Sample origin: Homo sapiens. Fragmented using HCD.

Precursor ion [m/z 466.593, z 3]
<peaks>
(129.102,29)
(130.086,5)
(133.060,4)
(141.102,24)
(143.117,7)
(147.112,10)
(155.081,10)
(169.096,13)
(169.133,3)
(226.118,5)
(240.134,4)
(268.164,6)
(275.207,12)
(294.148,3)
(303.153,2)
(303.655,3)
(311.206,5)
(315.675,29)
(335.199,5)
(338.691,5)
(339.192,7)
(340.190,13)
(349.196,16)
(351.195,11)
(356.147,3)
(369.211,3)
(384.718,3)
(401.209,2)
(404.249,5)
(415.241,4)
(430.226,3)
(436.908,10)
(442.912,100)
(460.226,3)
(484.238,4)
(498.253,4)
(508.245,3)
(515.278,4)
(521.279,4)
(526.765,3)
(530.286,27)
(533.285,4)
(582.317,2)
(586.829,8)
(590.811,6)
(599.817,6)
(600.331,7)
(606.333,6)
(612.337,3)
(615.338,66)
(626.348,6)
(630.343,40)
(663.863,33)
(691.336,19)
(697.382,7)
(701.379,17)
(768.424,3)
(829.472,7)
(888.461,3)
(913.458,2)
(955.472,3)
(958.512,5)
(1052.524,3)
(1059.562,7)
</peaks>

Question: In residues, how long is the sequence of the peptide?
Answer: The peptide has 13 residues.

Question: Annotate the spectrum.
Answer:
| m/z | ion |
|---|---|
| 129.102 | y1-H2O |
| 130.086 | y1-NH3 |
| 141.102 | a2 |
| 147.112 | y1 |
| 155.081 | internal PG |
| 169.096 | b2 |
| 226.118 | b3 |
| 268.164 | internal PGI |
| 275.207 | y2 |
| 315.675 | y5++ |
| 340.190 | b7-H2O++ |
| 349.196 | b7++ |
| 351.195 | y6++ |
| 369.211 | internal PGIT |
| 384.718 | b8++ |
| 404.249 | y3 |
| 415.241 | y7++ |
| 430.226 | internal TEKA |
| 442.912 | y12+++ |
| 484.238 | internal PEEK |
| 498.253 | internal PGITE |
| 515.278 | y4-H2O |
| 521.279 | y9-H2O++ |
| 530.286 | y9++ |
| 533.285 | y4 |
| 586.829 | y10++ |
| 606.333 | y11-H2O++ |
| 612.337 | y5-H2O |
| 615.338 | y11++ |
| 626.348 | internal PGITEK |
| 630.343 | y5 |
| 663.863 | y12++ |
| 697.382 | b7 |
| 701.379 | y6 |
| 768.424 | b8 |
| 829.472 | y7 |
| 958.512 | y8 |
| 1059.562 | y9 |

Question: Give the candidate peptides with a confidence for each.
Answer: APGITEKAPEEKK
Assignment confidence: 0.99